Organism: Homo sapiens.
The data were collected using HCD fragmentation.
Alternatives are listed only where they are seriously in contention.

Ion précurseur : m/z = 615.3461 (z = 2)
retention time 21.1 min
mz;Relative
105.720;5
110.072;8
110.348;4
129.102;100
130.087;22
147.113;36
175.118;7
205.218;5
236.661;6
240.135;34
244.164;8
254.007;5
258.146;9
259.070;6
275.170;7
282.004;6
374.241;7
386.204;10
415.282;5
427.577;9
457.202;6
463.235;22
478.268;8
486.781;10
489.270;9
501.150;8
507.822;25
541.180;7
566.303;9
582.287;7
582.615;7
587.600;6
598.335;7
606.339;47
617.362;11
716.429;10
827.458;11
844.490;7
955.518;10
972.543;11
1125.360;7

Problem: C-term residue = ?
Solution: Lysine [K].

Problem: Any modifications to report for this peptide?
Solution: No modification to report.

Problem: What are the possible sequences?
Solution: EKQQVKDVQK
Posterior probability: 0.99

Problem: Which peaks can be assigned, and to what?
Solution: y(1)-H2O (129.102) | prec-H2O++ (606.339) | y(1) (147.113) | b(2)-H2O (240.135) | y(1)-NH3 (130.087) | y(7)-NH3 (827.458) | y(8) (972.543) | y(5) (617.362) | b(3) (386.204) | b(8) (955.518) | y(8)++ (486.781) | y(6) (716.429) | b(2) (258.146) | y(4) (489.270) | b(8)++ (478.268) | y(3) (374.241) | y(7) (844.490) | y(2) (275.170)

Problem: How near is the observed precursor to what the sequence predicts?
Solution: The calculated m/z is 615.3461, so the error is +0.1 ppm.

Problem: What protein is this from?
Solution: Ribosome biogenesis protein BRX1 homolog (BRIX1, Q8TDN6), residues 279 to 288.

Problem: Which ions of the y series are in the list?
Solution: y1, y2, y3, y4, y5, y6, y7 and y8.